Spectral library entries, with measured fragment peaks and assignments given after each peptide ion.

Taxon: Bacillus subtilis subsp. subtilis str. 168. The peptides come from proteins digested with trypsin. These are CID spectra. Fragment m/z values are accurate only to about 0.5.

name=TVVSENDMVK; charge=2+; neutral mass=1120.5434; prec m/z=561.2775
Peak m/z,I(rel),label
173.13,14,a2
201.09,21,b2
227.90,1,
244.10,1,
245.17,2,
255.24,2,
300.20,6,b3
327.33,2,
369.17,2,
371.33,3,
387.30,1,
391.26,8,
452.24,2,
460.22,2,
461.35,25,y8 2+
474.67,1,
495.42,2,
498.36,2,
504.48,1,
507.62,2,
508.60,4,
514.30,1,
516.36,2,
520.80,2,
525.62,2,
529.51,70,
530.41,3,
538.70,2,
539.52,6,
542.46,2,
543.49,7,
544.33,3,
546.21,2,
552.13,17,p-H2O 2+
552.99,7,
606.50,5,y5
632.40,1,
633.37,2,
647.69,5,
648.65,1,
655.44,1,
703.55,2,
704.59,2,
711.84,3,
731.50,14,
732.54,7,
733.45,1,
734.69,1,
735.48,9,y6
736.51,2,y6 M+1
751.47,2,
760.88,1,
822.46,45,y7
823.51,10,y7 M+1
875.65,1,
876.61,3,b8
904.59,2,y8-NH3
917.64,1,
921.55,100,y8
922.55,30,y8 M+1
957.44,2,
958.54,2,
975.68,5,b9
976.61,2,b9 M+1
Estimated confidence: 99%

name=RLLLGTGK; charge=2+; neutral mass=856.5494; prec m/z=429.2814
Peak m/z,I(rel),label
129.10,7,
130.09,3,
147.13,5,y1
186.12,4,y2-H2O
204.13,8,y2
260.12,3,
261.13,2,
305.08,4,y3
318.89,3,
341.00,2,
343.93,11,
362.16,9,y4
365.28,3,b3-H2O
383.20,6,b3
384.31,3,
389.41,5,
390.90,4,
396.81,15,
398.16,10,
399.07,3,
399.82,5,
402.47,4,
405.91,4,
406.72,14,
407.48,11,
411.39,30,
412.38,4,
418.02,3,
420.38,100,p-H2O 2+
421.25,9,
468.32,3,a4
475.24,4,y5
496.32,14,b4
497.42,6,b4 M+1
512.63,10,
513.58,3,
518.74,2,
544.43,7,
553.34,10,b5
554.31,2,b5 M+1
557.33,3,
570.52,3,
571.44,2,
577.08,2,
598.86,2,
610.40,3,
611.40,2,
615.44,3,
626.49,4,
627.48,2,
635.96,2,
636.58,3,
654.39,19,b6
655.53,5,b6 M+1
686.42,4,
693.46,3,b7-H2O
694.45,3,
701.49,4,y7
710.70,2,
711.45,23,b7
712.43,8,b7 M+1
729.45,13,
730.42,4,
798.45,4,
Estimated confidence: 99%

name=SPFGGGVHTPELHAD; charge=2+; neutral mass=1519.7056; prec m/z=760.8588
Peak m/z,I(rel),label
314.18,12,b3-H2O
328.14,13,
342.14,12,y3
418.20,29,a5
419.18,31,
455.24,13,y4
546.22,12,
556.12,13,
557.29,11,
595.51,32,y12 2+
602.45,17,b7
630.10,15,
636.05,10,
636.97,12,
638.67,19,
639.45,11,
641.41,12,
645.11,30,
645.97,12,
650.06,41,
650.94,10,
659.05,100,b13 2+
660.03,27,
669.00,53,y13 2+
669.89,9,
672.18,11,
677.37,12,
678.70,10,
680.52,16,
681.39,51,y6
682.29,18,y6 M+1
685.54,37,
686.51,16,
687.60,10,
694.56,79,b14 2+
695.46,39,
707.70,13,
708.84,29,
717.61,11,y14 2+
725.55,12,
739.20,27,
740.32,11,
742.58,34,
743.52,43,
751.76,75,p-H2O 2+
752.37,29,
782.47,21,y7
840.45,36,b9
841.49,19,b9 M+1
919.43,30,y8
920.48,14,y8 M+1
965.48,12,
978.46,11,
1018.21,12,
1061.16,10,
1066.52,24,b11
1067.51,9,b11 M+1
1079.52,20,
1179.72,26,b12
1180.64,15,b12 M+1
1189.68,16,y12
1190.70,13,y12 M+1
1192.69,18,
1193.65,17,
Estimated confidence: 99%